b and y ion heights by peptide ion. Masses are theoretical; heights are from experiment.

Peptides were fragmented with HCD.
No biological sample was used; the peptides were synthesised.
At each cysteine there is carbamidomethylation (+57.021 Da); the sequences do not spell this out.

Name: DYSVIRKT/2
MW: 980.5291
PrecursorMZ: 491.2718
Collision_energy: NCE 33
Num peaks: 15
120.066 9 y1
248.160 4 y2
279.098 21 b2
308.711 3 y5++
352.227 18 y6++
366.130 9 b3
404.262 9 y3
431.743 2 b7++
433.758 15 y7++
517.346 38 y4
616.414 27 y5
703.446 100 y6
734.383 2 b6
862.478 2 b7
866.509 2 y7

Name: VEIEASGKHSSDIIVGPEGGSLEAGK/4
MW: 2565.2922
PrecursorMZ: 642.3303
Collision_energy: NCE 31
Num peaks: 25
147.113 9 y1
204.134 22 y2
229.118 69 b2
275.171 20 y3
342.202 7 b3
404.214 9 y4
471.245 7 b4
472.738 82 y10++
501.249 31 y11++
517.298 7 y5
542.282 4 b5
563.280 18 b11++
604.330 4 y6
620.794 62 b12++
661.352 20 y7
677.336 100 b13++
718.373 98 y8
733.878 44 b14++
783.412 9 b15++
811.923 29 b16++
847.416 42 y9
944.468 31 y10
1001.490 31 y11
1100.558 7 y12
1125.553 24 b11

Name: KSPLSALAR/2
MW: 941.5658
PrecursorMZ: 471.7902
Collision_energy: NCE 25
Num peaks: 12
175.119 3 y1
216.134 31 b2
359.240 2 y3
364.227 72 y7++
407.743 20 y8++
426.271 2 b4
430.277 4 y4
517.309 16 y5
630.393 6 y6
727.446 100 y7
768.461 1 b8
814.478 54 y8

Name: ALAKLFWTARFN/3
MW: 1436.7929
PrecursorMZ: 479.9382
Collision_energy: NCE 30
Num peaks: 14
133.061 6 y1
185.128 35 b2
256.166 6 b3
280.129 6 y2
436.230 13 y3
497.345 13 b5
507.267 68 y4
591.825 16 y9++
608.315 100 y5
627.343 32 y10++
644.413 26 b6
794.394 46 y6
941.463 46 y7
1054.547 32 y8

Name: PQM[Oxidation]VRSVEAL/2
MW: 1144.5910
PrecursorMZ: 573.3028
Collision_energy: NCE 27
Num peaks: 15
132.102 45 y1
203.139 62 y2
226.119 9 b2
314.665 3 b5++
332.182 9 y3
358.181 19 b6++
407.716 8 b7++
431.250 4 y4
472.237 56 b8++
507.755 44 b9++
628.324 21 b5
715.356 25 b6
814.424 61 b7
943.467 100 b8
1014.504 37 b9

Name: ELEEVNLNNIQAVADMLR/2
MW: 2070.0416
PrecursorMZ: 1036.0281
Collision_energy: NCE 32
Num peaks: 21
175.119 28 y1
243.134 28 b2
288.203 16 y2
372.177 33 b3
419.243 52 y3
501.219 22 b4
534.270 27 y4
600.288 13 b5
605.308 66 y5
704.376 35 y6
714.330 19 b6
775.413 48 y7
827.415 9 b7
903.472 74 y8
1016.556 45 y9
1130.599 47 y10
1244.642 100 y11
1357.726 41 y12
1471.769 83 y13
1570.837 20 y14
1699.880 9 y15

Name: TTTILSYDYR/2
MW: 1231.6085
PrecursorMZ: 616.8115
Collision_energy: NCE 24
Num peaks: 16
203.103 23 b2
304.150 11 b3
338.182 23 y2
408.698 3 y6++
417.234 17 b4
453.209 5 y3
465.240 1 y7++
515.764 6 y8++
530.318 7 b5
566.288 2 y9++
616.273 20 y4
703.305 78 y5
816.389 100 y6
929.473 26 y7
1030.520 47 y8
1131.568 1 y9

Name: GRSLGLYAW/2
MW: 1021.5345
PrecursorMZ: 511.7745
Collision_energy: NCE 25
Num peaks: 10
205.097 100 y1
276.134 54 y2
374.211 9 b7++
409.730 7 b8++
414.246 3 b4
439.198 5 y3
471.267 2 b5
584.352 26 b6
747.415 55 b7
818.452 97 b8

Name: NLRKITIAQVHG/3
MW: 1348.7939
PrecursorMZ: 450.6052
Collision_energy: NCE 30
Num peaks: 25
213.098 86 y2
228.134 6 b2
256.135 2 y5++
312.167 23 y3
312.677 5 y6++
313.211 22 b5++
363.201 3 y7++
363.735 12 b6++
384.235 3 b3
420.277 7 b7++
440.225 15 y4
455.795 5 b8++
511.262 100 y5
512.330 36 b4
519.825 13 b9++
561.841 10 y10++
569.359 22 b10++
618.383 7 y11++
624.346 34 y6
725.394 24 y7
726.462 12 b6
838.478 3 y8
839.546 2 b7
910.583 5 b8
1038.642 4 b9

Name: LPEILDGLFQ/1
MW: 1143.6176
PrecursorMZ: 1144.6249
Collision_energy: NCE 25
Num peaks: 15
147.076 4 y1
211.144 5 b2
294.145 19 y2
340.187 45 b3
453.271 81 b4
566.355 83 b5
579.277 52 y5
681.382 68 b6
692.361 90 y6
738.403 58 b7
805.445 31 y7
851.487 100 b8
934.488 6 y8
998.556 92 b9
1031.541 30 y9

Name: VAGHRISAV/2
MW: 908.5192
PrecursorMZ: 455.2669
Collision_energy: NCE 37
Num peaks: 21
118.086 20 y1
171.113 22 b2
189.123 11 y2
228.134 2 b3
261.151 3 b5++
276.155 10 y3
317.693 2 b6++
341.703 23 y6++
361.209 8 b7++
365.193 2 b4
370.214 17 y7++
396.727 4 b8++
405.733 22 y8++
521.294 12 b5
545.341 26 y5
634.378 1 b6
682.399 20 y6
721.410 9 b7
739.421 100 y7
792.448 8 b8
810.458 83 y8

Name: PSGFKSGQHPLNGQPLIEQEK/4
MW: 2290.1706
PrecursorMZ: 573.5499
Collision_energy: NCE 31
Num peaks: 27
147.113 9 y1
185.092 6 b2
242.114 4 b3
276.155 5 y2
323.674 4 y5++
379.533 1 b11+++
389.182 4 b4
404.214 11 y3
417.547 9 b12+++
428.742 75 y7++
436.555 20 b13+++
463.728 23 b9++
479.241 15 b14+++
512.254 9 b10++
517.277 4 b5
533.257 39 y4
568.796 16 b11++
625.817 21 b12++
646.341 96 y5
654.328 42 b13++
661.330 4 b7
718.357 100 b14++
759.425 28 y6
789.389 6 b8
823.426 8 b16++
856.477 80 y7
926.448 22 b9

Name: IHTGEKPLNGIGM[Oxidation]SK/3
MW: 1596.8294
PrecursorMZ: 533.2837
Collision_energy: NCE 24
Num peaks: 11
251.150 48 b2
352.198 8 b3
438.202 5 y4
438.751 2 b8++
466.747 5 y9++
608.307 12 y6
623.827 12 y12++
666.357 2 b6
674.350 100 y13++
722.350 5 y7
932.487 5 y9

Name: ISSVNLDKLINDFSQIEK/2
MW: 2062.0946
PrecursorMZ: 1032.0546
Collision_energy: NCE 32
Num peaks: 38
147.113 44 y1
201.123 32 b2
276.155 76 y2
288.155 20 b3
387.224 12 b4
389.239 44 y3
501.267 44 b5
517.298 24 y4
604.330 48 y5
614.351 32 b6
656.859 8 b12++
729.378 24 b7
730.393 12 b13++
751.398 72 y6
773.909 8 b14++
781.925 8 y13++
838.946 36 y14++
857.473 20 b8
866.425 36 y7
888.481 8 y15++
931.997 24 y16++
970.557 80 b9
975.513 20 y17++
980.468 96 y8
1083.641 48 b10
1093.552 100 y9
1197.684 16 b11
1206.636 68 y10
1312.711 24 b12
1334.731 44 y11
1449.758 64 y12
1459.779 8 b13
1546.811 12 b14
1562.842 24 y13
1674.870 12 b15
1676.885 32 y14
1787.954 8 b16
1862.986 8 y16